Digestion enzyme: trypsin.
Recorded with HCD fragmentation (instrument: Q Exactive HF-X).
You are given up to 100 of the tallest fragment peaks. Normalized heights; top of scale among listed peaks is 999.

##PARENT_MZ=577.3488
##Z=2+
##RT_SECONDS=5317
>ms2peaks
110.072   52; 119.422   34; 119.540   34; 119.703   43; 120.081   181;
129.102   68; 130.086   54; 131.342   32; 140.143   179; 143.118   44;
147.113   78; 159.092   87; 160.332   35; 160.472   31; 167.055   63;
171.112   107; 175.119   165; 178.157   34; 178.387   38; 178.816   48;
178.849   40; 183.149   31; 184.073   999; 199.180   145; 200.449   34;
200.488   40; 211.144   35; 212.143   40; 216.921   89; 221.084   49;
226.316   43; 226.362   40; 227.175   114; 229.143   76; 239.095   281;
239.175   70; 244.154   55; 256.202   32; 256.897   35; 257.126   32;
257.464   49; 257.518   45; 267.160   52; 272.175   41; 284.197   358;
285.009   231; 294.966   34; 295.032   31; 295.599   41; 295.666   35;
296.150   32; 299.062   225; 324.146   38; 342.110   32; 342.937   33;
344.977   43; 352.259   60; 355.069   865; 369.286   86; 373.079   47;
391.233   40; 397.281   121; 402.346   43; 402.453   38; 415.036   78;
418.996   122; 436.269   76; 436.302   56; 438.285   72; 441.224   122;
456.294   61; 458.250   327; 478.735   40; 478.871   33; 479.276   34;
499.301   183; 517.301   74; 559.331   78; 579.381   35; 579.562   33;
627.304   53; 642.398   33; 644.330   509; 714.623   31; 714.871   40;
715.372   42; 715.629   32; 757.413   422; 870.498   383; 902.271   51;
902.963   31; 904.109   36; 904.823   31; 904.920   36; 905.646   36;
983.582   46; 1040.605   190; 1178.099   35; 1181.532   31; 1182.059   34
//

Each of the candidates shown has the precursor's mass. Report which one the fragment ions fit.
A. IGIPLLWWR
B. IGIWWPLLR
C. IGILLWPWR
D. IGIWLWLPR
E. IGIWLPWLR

C fits best. Matched b and y fragment ions: 6 for A, 6 for B, 10 for C, 7 for D and 6 for E.

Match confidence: very strong, 99%
Ions assigned:
* 175.119 = y1
* 458.250 = y3
* 644.330 = y4
* 757.413 = y5
* 870.498 = y6
* 983.582 = y7
* 1040.605 = y8
* 171.112 = b2
* 284.197 = b3
* 397.281 = b4
* 441.224 = y3-NH3
* 627.304 = y4-NH3
* 143.118 = a2
* 256.202 = a3
* 369.286 = a4
* 159.092 = imm(W)